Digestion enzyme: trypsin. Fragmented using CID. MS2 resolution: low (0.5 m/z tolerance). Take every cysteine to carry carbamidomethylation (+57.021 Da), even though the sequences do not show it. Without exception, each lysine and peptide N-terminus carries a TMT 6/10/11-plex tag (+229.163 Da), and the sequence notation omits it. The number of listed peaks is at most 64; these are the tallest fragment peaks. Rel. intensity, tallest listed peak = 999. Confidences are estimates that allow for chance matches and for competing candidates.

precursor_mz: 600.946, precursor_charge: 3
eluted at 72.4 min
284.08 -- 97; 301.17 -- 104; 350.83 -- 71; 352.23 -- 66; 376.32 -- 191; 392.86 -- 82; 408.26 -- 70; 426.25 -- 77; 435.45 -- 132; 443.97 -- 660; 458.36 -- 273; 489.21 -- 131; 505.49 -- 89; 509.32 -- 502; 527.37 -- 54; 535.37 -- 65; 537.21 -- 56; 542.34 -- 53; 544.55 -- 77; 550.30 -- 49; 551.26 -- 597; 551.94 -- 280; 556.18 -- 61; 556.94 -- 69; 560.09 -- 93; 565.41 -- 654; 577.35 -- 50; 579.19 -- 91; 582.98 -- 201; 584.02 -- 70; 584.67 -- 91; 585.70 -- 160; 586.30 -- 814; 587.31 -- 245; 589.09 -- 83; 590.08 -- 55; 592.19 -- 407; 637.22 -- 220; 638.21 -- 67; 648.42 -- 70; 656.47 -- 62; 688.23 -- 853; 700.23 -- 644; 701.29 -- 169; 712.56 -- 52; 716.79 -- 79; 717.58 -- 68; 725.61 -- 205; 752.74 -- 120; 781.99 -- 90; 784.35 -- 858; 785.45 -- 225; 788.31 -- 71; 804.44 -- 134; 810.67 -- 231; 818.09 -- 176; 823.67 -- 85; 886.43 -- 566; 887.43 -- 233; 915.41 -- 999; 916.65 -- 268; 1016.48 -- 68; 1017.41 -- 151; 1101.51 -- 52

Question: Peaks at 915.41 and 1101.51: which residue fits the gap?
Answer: Peak-to-peak difference 186.10; matches tryptophan (W), residue mass 186.08.

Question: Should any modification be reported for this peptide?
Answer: Negative.

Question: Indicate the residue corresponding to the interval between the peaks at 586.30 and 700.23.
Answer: It works out to 113.93, which fits asparagine (N) (residue mass 114.04).

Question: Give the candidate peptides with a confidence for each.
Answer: {"DYEFMWNPHLGY": 0.99}

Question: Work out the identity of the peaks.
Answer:
  350.83 y6^2
  352.23 y3
  392.86 b4^2
  443.97 y7^2
  458.36 b5^2
  489.21 y4
  509.32 y8^2
  542.34 b6-H2O^2
  551.26 b6^2
  582.98 y9^2
  586.30 y5
  587.31 y5 M+1
  637.22 b3
  638.21 b3 M+1
  700.23 y6
  701.29 y6 M+1
  725.61 b9^2
  781.99 b10^2
  784.35 b4
  785.45 b4 M+1
  810.67 b11^2
  886.43 y7
  915.41 b5
  1017.41 y8
  1101.51 b6

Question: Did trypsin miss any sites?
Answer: None.

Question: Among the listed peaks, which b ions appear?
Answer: b3, b4, b5, b6, b9, b10 and b11.

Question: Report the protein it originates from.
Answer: Creatine kinase B-type (CKB, P12277), residues 268 to 279.

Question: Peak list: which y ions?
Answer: y3, y4, y5, y6, y7, y8 and y9.